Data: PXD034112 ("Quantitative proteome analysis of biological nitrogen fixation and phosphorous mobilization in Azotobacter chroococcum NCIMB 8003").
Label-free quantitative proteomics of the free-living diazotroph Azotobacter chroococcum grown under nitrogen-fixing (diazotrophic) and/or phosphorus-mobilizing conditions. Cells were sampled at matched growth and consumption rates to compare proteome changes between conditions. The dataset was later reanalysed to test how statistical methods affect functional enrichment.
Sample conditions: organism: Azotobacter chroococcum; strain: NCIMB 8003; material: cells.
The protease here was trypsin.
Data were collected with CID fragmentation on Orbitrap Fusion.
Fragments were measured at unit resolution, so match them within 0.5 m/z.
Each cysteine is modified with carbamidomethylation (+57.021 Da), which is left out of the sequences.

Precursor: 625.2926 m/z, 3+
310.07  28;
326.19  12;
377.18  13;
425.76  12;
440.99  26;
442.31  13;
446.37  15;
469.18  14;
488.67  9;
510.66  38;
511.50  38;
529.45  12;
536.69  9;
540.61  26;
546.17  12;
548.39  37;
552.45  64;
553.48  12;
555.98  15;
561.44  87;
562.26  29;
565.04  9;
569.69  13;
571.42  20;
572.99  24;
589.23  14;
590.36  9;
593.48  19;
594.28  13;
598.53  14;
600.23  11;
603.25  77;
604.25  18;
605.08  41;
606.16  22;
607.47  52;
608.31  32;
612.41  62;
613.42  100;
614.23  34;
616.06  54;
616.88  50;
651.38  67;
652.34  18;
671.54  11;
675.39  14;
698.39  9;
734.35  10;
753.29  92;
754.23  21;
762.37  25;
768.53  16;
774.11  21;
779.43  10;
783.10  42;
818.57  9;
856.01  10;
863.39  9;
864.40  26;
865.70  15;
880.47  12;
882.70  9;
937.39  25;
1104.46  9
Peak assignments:
y2 +YK 310.07
y5 +PLM 651.38
y5++ 326.19
y6 +Q 779.43
y7 +T 880.47
y10++ +PSG 561.44
b7 753.29
b7++ 377.18
b8++ +P 425.76
b11++ +SGT 548.39
b12++ +Q 612.41
b15++ +PLM 783.10
b16++ +Y 864.40
y6-NH3 762.37
y7-NH3 863.39
b12-H2O++ 603.25
y3 or y7++ 440.99
b9++ or y8++ 469.18
y8 or b9 937.39
y5 M+1 652.34
b7 M+1 754.23
First choice: GHNEADEPSGTQPLMYK
Confidence: 99%
Chemical formula: C79H120N22O29S | Share of listed intensity explained: 42% | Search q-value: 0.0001 | Precursor neutral mass: 1872.856 Da